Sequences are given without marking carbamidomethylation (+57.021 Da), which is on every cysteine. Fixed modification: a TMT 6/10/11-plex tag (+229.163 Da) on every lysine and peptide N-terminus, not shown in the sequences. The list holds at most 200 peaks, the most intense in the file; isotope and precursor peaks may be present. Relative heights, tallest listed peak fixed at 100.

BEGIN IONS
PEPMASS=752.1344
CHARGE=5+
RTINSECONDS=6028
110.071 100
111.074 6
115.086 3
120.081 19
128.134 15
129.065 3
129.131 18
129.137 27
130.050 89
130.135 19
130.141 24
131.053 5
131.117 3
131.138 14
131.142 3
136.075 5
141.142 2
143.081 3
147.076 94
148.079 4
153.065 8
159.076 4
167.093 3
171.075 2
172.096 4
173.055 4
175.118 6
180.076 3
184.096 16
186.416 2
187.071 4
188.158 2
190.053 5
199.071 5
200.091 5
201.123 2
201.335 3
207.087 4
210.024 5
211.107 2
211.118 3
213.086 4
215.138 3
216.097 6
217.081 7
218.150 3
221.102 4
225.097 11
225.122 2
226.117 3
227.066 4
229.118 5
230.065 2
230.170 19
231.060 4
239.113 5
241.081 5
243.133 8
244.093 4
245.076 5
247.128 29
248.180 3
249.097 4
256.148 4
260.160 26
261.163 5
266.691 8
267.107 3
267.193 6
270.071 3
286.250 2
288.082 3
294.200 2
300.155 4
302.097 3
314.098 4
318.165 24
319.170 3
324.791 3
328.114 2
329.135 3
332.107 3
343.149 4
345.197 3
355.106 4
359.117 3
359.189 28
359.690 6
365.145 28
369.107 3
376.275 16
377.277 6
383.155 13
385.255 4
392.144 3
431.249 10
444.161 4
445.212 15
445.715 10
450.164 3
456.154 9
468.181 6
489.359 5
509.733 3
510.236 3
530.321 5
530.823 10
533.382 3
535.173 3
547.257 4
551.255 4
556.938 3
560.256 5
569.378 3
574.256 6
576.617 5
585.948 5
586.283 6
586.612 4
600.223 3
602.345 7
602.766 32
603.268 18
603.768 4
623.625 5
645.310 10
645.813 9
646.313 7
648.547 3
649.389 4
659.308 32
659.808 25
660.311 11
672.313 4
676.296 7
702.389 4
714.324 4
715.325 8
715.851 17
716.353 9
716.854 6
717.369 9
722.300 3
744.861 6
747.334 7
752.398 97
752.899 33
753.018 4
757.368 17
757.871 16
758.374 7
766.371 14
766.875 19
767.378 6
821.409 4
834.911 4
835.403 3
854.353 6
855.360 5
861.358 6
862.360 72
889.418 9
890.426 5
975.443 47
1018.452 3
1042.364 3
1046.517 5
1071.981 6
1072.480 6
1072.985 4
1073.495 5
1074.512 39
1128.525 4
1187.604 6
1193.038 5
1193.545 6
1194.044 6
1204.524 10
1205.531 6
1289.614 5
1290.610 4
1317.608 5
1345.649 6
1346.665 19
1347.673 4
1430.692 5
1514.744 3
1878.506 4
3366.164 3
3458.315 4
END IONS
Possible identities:
  TRDDGDEEGLLTHSEEELEHSQDTDADDGALQ | very likely, 90%
PTMs: only the fixed ones; Elemental formula: C148[13C]4H235N42[15N]O68; Error: -0.0 ppm; Share of listed intensity explained: 44%; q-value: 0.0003; Order taken from the database: T1-D3, G5-D6, H20-A30
Identified fragments: 110.071 [imm(H)] | 147.076 [y1] | 602.766 [b9^2] | 659.308 [b10^2] | 359.189 [b4^2] | 129.137 [reporter ion] | 260.160 [y2] | 659.808 [b10^2 iso1] | 130.141 [reporter ion] | 130.135 [reporter ion] | 230.170 [cleaved tag] | 766.875 [b12^2 iso1] | 129.131 [reporter ion] | 603.268 [b9^2 iso1] | 757.368 [b5-NH3] | 715.851 [b11^2] | 445.212 [b6^2] | 128.134 [reporter ion] | 766.371 [b12^2] | 131.138 [reporter ion] | 660.311 [b10^2 iso2] | 1204.524 [b9] | 445.715 [b6^2 iso1] | 717.369 [b4] | 889.418 [b6] | 716.353 [b11^2 iso1] | 243.133 [y2-NH3] | 758.374 [b5-NH3 iso1] | 602.345 [b3] | 1193.545 [b19^2 iso1] | 716.854 [b11^2 iso2] | 574.256 [b8^2] | 586.283 [b14^3 iso1] | 1071.981 [b17^2] | 111.074 [imm(H) iso1] | 359.690 [b4^2 iso1] | 468.181 [internal HSQD] | 1205.531 [b9 iso1] | 767.378 [b12^2 iso2] | 1194.044 [b19^2 iso2] | 1072.480 [b17^2 iso1] | 1430.692 [b11] | 1289.614 [a10] | 261.163 [y2 iso1] | 1193.038 [b19^2] | 1073.495 [b17^2 iso3] | 1317.608 [b10] | 890.426 [b6 iso1] | 585.948 [b14^3] | 244.093 [internal DGA] | 1128.525 [b18^2] | 148.079 [y1 iso1] | 1072.985 [b17^2 iso2] | 603.768 [b9^2 iso2] | 1290.610 [a10 iso1] | 586.612 [b14^3 iso2] | 300.155 [internal EGL] | 314.098 [internal DTD-H2O] | 332.107 [internal DTD] | 1018.452 [b7] | 509.733 [b7^2] | 288.082 [internal DDG] | 129.065 [y1-H2O] | 302.097 [internal GDE] | 556.938 [b13^3] | 510.236 [b7^2 iso1] | 359.117 [internal ADDG] | 131.142 [reporter ion]

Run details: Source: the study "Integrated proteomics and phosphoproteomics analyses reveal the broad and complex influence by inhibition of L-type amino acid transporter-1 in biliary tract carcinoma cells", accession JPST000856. The sample analysed here came from Homo sapiens. Sample conditions: strain: KKU-213; material: biliary tract cancer cells; extract: whole proteome. Digested with trypsin. These spectra were measured on Q Exactive.